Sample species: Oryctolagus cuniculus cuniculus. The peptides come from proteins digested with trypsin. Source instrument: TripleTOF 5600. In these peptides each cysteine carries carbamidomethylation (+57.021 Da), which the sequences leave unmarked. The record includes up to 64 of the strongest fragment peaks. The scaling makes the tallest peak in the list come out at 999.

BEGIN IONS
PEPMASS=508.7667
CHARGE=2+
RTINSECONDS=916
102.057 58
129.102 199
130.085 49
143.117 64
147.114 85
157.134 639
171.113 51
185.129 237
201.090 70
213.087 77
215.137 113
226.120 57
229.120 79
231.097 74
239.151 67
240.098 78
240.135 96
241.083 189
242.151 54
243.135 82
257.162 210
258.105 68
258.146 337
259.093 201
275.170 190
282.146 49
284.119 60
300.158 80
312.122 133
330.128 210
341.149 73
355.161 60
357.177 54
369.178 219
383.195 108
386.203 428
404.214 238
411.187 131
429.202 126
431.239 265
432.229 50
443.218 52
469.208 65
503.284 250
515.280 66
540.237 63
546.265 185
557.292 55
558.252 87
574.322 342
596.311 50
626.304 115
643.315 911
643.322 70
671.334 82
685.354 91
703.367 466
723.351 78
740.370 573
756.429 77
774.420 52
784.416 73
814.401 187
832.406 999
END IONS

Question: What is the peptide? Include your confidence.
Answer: ALEEAVEQK (0.99)

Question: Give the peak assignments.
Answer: 102.057: immonium E, 129.102: y1-H2O, 130.085: y1-NH3, 143.117: AV-CO internal, 147.114: y1, 157.134: a2, 171.113: AV internal, 185.129: b2, 229.120: VE internal, 231.097: EE-CO internal, 241.083: EE-H2O internal, 243.135: y4-H2O++, 257.162: y2-H2O, 258.146: y2-NH3, 259.093: EE internal, 275.170: y2, 282.146: EAV-H2O internal, 300.158: EAV internal, 312.122: EEA-H2O internal, 330.128: EEA internal, 357.177: VEQ internal, 386.203: y3-H2O, 404.214: y3, 429.202: EEAV internal, 443.218: b4, 503.284: y4, 557.292: y5-NH3, 574.322: y5, 685.354: y6-H2O, 703.367: y6, 814.401: y7-H2O, 832.406: y7